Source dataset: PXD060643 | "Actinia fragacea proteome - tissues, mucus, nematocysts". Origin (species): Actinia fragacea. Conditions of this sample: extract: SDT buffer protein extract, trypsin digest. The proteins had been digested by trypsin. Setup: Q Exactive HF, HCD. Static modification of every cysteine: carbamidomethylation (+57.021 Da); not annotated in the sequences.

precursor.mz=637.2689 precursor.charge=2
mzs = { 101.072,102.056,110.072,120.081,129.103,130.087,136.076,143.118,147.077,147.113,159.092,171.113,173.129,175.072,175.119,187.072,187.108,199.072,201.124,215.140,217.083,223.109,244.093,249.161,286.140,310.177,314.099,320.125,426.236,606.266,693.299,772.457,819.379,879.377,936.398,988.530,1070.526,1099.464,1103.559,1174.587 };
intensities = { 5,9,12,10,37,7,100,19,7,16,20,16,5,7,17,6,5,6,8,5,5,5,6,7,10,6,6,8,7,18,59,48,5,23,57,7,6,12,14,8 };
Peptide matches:
* SSYGWSGNMER [very high]
Molecular formula: C53H76N16O19S
Intensity explained: 54%
Source protein: Endoplasmin-like (LOC116304863, A0A6P8IX34)
Cleavage: one end was not made by the enzyme
Residues whose order the peaks leave open: G7-E10
Fragment annotation: 102.056: E immonium, 136.076: Y immonium, 147.077: a2, 159.092: W immonium, 175.072: b2, 175.119: y1, 320.125: b3-H2O, 606.266: y5, 693.299: y6, 879.377: y7, 936.398: y8, 1099.464: y9